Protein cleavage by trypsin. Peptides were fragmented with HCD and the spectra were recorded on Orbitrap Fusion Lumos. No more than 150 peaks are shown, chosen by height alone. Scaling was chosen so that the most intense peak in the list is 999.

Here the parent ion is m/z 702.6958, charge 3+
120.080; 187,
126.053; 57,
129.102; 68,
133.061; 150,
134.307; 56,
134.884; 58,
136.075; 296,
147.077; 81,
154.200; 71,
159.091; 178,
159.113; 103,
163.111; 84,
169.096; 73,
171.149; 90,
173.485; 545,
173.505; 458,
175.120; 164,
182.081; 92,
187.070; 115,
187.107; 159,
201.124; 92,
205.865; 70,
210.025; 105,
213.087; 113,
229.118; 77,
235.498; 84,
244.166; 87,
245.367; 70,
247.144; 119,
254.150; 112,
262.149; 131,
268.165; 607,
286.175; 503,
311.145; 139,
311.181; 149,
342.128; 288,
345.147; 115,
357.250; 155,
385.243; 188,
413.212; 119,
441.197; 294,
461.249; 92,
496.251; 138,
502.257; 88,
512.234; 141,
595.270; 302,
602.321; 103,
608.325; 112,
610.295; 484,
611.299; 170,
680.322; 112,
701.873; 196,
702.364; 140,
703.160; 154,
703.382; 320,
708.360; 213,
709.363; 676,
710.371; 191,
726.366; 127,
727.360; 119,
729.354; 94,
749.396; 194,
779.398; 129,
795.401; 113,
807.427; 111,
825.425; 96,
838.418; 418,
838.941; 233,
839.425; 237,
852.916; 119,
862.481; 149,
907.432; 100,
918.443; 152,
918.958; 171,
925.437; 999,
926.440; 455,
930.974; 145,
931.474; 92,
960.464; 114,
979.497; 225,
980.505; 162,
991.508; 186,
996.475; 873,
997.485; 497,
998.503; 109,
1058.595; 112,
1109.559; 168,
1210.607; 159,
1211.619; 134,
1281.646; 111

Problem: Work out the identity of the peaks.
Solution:
ion	m/z
y1	175.120
y2	262.149
y4	496.251
y5	610.295
y6	709.363
y8	925.437
y9	996.475
y10	1109.559
y11	1210.607
y12	1281.646
b2	187.107
b3	286.175
b4	385.243
b7	726.366
y8-H2O	907.432
y16-NH3^2	852.916
b2-H2O	169.096
b3-H2O	268.165
b7-H2O	708.360
b8-H2O	807.427
a2	159.113
a4	357.250
int EV-CO	201.124
int PD	213.087
int EV	229.118
int PDE	342.128
int VPDE	441.197
int PDEVA	512.234
immonium F	120.080
y5 isotope	611.299
y6 isotope	710.371
y8 isotope	926.440
y9 isotope	997.485
y11 isotope	1211.619

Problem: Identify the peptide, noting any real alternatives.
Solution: VSVVPDEVATIASEVNSFSR
Confidence: 99%

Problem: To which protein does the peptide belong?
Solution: FAD synthase (Flad1, Q8R123), residues 54 to 73.

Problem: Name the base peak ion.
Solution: The signal at m/z 925.437 corresponds to y8, namely the last 8 residues (SEVNSFSR), charge 1+.

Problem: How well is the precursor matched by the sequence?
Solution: The theoretical value, m/z 702.6953, yields a relative error of +0.7 ppm.